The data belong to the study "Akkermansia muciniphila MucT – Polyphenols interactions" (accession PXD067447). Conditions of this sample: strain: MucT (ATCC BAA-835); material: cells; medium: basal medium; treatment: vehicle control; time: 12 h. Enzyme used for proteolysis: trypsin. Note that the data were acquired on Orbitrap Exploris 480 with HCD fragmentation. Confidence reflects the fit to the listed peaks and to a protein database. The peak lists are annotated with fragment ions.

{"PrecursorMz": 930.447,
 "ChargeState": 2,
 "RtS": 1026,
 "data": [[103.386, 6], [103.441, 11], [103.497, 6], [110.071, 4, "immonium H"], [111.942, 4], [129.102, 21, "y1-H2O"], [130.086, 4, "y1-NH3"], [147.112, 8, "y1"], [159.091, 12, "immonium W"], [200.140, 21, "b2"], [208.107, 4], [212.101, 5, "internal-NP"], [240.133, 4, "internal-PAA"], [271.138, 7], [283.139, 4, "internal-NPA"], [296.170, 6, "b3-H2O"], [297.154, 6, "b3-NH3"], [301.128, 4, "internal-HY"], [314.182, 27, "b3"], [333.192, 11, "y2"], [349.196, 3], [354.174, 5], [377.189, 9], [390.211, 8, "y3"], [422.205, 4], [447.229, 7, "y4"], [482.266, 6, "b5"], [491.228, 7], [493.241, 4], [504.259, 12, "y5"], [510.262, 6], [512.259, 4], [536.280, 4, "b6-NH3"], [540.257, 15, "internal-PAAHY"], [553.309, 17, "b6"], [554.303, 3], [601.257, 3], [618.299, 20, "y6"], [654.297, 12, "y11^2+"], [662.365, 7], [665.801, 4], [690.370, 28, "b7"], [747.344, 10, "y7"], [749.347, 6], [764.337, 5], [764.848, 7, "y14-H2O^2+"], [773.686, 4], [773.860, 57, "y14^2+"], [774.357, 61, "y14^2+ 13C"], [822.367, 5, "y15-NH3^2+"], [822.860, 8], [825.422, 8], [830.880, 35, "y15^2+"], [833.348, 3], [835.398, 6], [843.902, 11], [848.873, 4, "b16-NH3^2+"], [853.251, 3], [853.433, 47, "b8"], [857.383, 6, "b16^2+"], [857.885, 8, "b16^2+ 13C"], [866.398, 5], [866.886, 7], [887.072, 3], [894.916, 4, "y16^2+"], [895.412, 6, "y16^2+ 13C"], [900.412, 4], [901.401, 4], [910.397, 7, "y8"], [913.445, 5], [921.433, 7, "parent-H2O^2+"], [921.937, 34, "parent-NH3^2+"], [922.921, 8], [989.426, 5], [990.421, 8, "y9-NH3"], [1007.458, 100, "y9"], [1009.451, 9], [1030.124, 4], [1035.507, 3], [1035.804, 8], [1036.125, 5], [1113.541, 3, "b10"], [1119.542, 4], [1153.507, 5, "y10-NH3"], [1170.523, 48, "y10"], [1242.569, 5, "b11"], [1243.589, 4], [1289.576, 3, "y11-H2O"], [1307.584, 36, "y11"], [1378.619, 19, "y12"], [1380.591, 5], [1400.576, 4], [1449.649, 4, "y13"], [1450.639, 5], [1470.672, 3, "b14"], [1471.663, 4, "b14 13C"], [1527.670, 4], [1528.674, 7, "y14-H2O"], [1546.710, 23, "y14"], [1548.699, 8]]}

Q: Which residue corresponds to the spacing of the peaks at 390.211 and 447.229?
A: The gap equals 57.018 and corresponds to glycine (G), which has a residue mass of 57.021.

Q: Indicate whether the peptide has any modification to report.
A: No modifications to list.

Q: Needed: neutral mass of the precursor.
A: By the relation M = (m/z − 1.00728) × 2, M is 1858.879 Da.

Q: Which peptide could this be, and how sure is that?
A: AKNPAAHYPYENGGGWK [99%]

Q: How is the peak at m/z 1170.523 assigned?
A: m/z 1170.523 is labelled y10, which refers to the last 10 residues (YPYENGGGWK), charge 1+.

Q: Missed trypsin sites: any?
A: The sequence shows 1: after K2.

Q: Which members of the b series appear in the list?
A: b2, b3, b5, b6, b7, b8, b10, b11, b14 and b16.